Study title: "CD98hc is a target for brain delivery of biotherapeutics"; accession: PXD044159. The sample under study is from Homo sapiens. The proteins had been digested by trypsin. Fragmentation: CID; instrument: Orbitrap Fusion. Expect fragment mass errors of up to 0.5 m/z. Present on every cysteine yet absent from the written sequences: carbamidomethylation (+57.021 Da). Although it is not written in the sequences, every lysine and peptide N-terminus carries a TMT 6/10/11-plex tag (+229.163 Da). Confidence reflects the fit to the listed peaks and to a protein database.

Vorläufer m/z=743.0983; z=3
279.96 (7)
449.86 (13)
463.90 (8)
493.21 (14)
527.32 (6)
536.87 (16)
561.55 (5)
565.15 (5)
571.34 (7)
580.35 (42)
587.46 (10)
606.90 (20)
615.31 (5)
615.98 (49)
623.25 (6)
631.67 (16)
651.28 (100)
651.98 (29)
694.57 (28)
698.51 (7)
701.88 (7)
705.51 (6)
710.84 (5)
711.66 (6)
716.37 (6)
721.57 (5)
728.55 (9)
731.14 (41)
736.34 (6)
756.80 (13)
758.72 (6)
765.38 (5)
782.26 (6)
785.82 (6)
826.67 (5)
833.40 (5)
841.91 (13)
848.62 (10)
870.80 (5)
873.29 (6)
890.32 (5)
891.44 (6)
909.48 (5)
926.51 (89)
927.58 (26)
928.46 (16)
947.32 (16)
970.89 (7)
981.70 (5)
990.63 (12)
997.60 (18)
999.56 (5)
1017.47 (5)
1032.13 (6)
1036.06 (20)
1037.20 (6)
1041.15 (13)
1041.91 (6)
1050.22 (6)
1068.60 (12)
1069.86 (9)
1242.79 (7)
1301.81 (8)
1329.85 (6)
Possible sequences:
#1 KPLTSSSAAPQRPISTQ - 0.99
Elemental formula: C91[13C]8H169N25[15N]2O30; Monoisotopic mass: 2226.2738 Da; Precursor error: -0.3 ppm; Explained intensity: 60%; Bond coverage: 11 of 16; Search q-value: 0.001; Taxon: Homo sapiens; Precursor neutral mass: 2226.273 Da; Residues whose order the peaks leave open: P2-T4, P10-R12, P13-I14
Peaks accounted for: y(8) at 926.51, y(8) 2+ at 463.90, y(9) at 997.60, y(10) at 1068.60, y(12) at 1242.79, y(13) at 1329.85, b(1) at 587.46, b(4) 2+ at 449.86, b(5) 2+ at 493.21, b(6) 2+ at 536.87, b(7) 2+ at 580.35, b(8) 2+ at 615.98, b(9) at 1301.81, b(9) 2+ at 651.28, b(12) 2+ at 841.91, b(14) 2+ at 947.32, b(15) 2+ at 990.63, b(16) 2+ at 1041.15, b(16) 3+ at 694.57, y(5)-H2O at 527.32, b(8)-H2O 2+ at 606.90, y(8) 13C at 927.58